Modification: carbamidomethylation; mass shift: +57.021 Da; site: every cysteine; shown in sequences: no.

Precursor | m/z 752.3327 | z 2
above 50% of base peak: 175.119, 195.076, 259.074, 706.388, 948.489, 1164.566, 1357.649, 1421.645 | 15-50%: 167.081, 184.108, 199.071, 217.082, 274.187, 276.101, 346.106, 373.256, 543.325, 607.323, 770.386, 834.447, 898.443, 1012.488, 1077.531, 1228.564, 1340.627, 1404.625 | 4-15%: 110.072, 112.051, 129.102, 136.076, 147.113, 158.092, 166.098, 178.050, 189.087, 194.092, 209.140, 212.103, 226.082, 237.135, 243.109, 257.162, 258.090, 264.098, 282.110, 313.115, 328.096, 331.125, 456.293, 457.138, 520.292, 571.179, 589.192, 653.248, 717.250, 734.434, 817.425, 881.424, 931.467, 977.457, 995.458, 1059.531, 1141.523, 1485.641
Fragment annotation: 136.076 = Imm-Y, 158.092 = y1-NH3, 175.119 = y1, 212.103 = b2-CH4SO, 257.162 = y2-NH3, 258.090 = b2-H2O, 259.074 = b2-NH3, 274.187 = y2, 276.101 = b2, 313.115 = SEN-H2O internal, 331.125 = SEN internal, 346.106 = b3-NH3, 373.256 = y3, 456.293 = y4-CH4SO, 520.292 = y4, 543.325 = y5-CH4SO, 589.192 = b5-NH3, 607.323 = y5, 706.388 = y6-CH4SO, 717.250 = b6-NH3, 770.386 = y6, 834.447 = y7-CH4SO, 881.424 = y7-NH3, 898.443 = y7, 948.489 = y8-CH4SO, 995.458 = y8-NH3, 1012.488 = y8, 1077.531 = y9-CH4SO, 1141.523 = y9, 1164.566 = y10-CH4SO, 1228.564 = y10
Peptide call: QM[+15.9949]SENQYSM[+15.9949]VVR
Match probability: 0.99
Mods: oxidation on M2 and oxidation on M9
Formula: C60H98N18O23S2
Precursor error: +1.0 ppm
Bonds covered: 10 of 11

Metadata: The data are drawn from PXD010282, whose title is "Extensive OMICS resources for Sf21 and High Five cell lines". Species listed for the study: Spodoptera frugiperda and Trichoplusia ni. Conditions of this sample: strain: Sf21; material: cells; extract: tryptic peptides, high pH reversed-phase prefractionated; method: MaxQuant Andromeda peak list, HCD FTMS. The peptides come from proteins digested with trypsin. Fragment peaks have been charge-reduced to 1+ wherever their charge could be determined.